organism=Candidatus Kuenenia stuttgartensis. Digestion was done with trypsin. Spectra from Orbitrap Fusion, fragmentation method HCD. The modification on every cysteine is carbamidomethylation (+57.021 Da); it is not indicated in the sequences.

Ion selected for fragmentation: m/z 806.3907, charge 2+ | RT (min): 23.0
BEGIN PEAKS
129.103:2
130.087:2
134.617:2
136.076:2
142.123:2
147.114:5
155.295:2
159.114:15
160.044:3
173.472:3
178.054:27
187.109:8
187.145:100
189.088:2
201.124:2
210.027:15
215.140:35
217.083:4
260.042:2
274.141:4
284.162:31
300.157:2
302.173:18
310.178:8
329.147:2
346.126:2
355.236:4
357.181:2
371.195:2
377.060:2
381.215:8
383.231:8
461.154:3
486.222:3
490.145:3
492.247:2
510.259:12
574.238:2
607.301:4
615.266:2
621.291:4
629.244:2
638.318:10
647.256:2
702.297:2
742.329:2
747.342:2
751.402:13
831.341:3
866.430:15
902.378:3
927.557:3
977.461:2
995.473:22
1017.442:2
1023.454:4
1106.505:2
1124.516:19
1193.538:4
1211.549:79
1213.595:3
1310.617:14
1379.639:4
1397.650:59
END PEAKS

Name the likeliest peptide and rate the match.
TISVSEEDLQEAYK
Probability correct: 0.99

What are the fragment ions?
187.145 -> a2, 1211.549 -> y10, 1397.650 -> y12, 215.140 -> b2, 284.162 -> b3-H2O, 995.473 -> y8, 1124.516 -> y9, 302.173 -> b3, 159.114 -> SV-CO internal, 866.430 -> y7, 1310.617 -> y11, 751.402 -> y6, 510.259 -> y4, 638.318 -> y5, 383.231 -> b4-H2O, 381.215 -> y3, 187.109 -> SV internal, 310.178 -> y2, 147.114 -> y1, 217.083 -> SE internal, 1193.538 -> y10-H2O, 1379.639 -> y12-H2O, 274.141 -> SVS internal, 621.291 -> y5-NH3, 486.222 -> EDLQ internal, 461.154 -> SEED internal, 129.103 -> y1-H2O, 1106.505 -> y9-H2O, 136.076 -> Imm-Y, 357.181 -> DLQ internal, 346.126 -> SEE internal, 977.461 -> y8-H2O, 130.087 -> y1-NH3, 329.147 -> QEA internal, 201.124 -> IS internal, 189.088 -> SE-CO internal, 492.247 -> y4-H2O, 371.195 -> LQE internal

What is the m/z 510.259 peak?
For m/z 510.259, the assignment is y4: the last 4 residues (EAYK), charge 1+.